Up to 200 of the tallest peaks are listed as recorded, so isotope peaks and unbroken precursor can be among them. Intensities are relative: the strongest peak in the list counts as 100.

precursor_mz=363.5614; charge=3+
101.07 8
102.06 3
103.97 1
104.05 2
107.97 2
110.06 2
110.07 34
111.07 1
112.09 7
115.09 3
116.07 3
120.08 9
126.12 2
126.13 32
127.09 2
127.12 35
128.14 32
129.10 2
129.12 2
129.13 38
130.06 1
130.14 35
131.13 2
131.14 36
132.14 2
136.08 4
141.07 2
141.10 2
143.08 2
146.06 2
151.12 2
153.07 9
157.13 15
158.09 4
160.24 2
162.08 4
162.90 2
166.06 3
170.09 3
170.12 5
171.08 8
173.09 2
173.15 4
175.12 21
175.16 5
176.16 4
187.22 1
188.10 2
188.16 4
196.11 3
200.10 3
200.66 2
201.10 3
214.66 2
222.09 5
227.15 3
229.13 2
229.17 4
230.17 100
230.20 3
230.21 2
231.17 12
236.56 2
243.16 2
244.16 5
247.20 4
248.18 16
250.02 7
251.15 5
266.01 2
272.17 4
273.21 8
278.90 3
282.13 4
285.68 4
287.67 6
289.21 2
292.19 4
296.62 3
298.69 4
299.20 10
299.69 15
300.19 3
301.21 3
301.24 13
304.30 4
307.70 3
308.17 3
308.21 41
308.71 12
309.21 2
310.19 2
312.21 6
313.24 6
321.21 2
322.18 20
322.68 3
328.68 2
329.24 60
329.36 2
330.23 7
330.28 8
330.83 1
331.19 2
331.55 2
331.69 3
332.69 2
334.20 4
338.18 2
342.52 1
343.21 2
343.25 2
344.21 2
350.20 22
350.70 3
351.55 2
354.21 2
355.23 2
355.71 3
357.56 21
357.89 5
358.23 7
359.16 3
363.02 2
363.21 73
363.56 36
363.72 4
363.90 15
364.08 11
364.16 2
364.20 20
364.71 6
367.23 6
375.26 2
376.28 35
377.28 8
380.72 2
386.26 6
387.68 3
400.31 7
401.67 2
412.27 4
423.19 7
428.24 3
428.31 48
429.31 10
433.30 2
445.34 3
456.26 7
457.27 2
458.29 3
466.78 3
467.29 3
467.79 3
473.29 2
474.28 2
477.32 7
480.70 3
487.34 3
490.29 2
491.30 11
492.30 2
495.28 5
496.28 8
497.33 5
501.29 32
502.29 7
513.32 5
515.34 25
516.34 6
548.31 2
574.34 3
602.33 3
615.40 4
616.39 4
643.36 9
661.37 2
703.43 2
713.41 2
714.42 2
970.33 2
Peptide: (tmt)-VVSSVNVR
Confidence in the match: 0.80
Neutral mass: 1087.662 Da
Assignments:
mz,ion
175.12,y1 +R
244.16,y4(2+) +VNV
574.34,y5 +S
287.67,y5(2+)
661.37,y6 +S
331.19,y6(2+)
380.72,y7(2+) +V
329.24,b1 +(tmt)-V
428.31,b2 +V
515.34,b3 +S
158.09,y1-NH3
643.36,y6-H2O
322.18,y6-H2O(2+)
497.33,b3-H2O
301.24,a1
400.31,a2
487.34,a3
357.56,parent-H2O(3+)
363.56,parent(3+)
112.09,immonium R-NH3
230.17,tag ion
126.12,reporter ion
126.13,reporter ion
127.12,reporter ion
128.14,reporter ion
129.13,reporter ion
130.14,reporter ion
131.14,reporter ion
132.14,reporter ion M+1
231.17,tag ion M+1
322.68,y6-H2O(2+) M+1
357.89,parent-H2O(3+) M+1
363.90,parent(3+) M+1
429.31,b2 M+1
516.34,b3 M+1

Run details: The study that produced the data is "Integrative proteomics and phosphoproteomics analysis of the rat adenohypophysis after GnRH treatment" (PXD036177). The origin of the sample is Rattus norvegicus. Conditions of this sample: material: adenohypophysis; multiplexed conditions: negative control and GnRH (gonadorelin) treated. The protease used was trypsin. MS2 spectra: HCD, acquired on Q Exactive HF.